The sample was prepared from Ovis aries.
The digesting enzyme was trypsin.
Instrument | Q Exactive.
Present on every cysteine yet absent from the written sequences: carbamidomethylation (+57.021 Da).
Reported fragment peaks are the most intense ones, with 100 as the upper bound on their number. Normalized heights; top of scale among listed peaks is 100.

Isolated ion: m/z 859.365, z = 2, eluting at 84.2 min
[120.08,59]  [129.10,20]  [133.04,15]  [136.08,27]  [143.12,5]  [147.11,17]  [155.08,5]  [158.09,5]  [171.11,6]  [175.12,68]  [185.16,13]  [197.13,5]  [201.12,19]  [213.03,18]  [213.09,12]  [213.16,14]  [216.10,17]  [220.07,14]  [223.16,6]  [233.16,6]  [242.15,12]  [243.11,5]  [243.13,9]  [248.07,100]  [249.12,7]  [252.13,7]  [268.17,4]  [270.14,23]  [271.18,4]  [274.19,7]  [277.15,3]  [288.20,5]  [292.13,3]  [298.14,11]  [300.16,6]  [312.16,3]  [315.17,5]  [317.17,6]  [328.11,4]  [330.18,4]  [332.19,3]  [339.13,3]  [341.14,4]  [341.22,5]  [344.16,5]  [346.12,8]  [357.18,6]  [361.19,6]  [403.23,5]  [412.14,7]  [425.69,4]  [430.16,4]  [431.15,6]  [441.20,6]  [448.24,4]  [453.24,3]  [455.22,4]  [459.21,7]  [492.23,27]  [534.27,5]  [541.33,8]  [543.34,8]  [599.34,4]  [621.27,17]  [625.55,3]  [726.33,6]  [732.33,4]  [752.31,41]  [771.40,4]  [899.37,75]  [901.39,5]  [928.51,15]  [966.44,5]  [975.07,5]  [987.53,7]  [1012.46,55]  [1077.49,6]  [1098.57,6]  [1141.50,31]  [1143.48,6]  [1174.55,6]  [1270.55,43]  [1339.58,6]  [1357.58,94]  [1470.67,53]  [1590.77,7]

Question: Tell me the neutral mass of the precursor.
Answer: Multiplying (m/z − 1.00728) by 2 gives a neutral mass of 1716.715 Da.

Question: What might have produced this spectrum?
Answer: SCISEELFMEMADR 0.99

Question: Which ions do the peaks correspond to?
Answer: 120.08 = imm F | 133.04 = imm C(cam) | 158.09 = y1-NH3 | 175.12 = y1 | 201.12 = int IS | 220.07 = a2 | 243.13 = int EL | 248.07 = b2 | 328.11 = int SEE-H2O | 344.16 = y3-NH3 | 346.12 = int SEE | 361.19 = y3 | 459.21 = int ISEE | 492.23 = y4 | 621.27 = y5 | 752.31 = y6 | 899.37 = y7 | 1012.46 = y8 | 1141.50 = y9 | 1270.55 = y10 | 1339.58 = y11-H2O | 1357.58 = y11 | 1470.67 = y12

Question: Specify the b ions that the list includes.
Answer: b2.

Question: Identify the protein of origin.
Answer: Alpha-galactosidase (JEQ12_015193, A0A836D5R0), residues 160 to 173; it is shared, with other genes numbering 2.

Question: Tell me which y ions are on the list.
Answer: y1, y3, y4, y5, y6, y7, y8, y9, y10, y11 and y12.

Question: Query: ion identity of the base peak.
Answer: m/z 248.07 is b2: the first 2 residues (SC), charge 1+.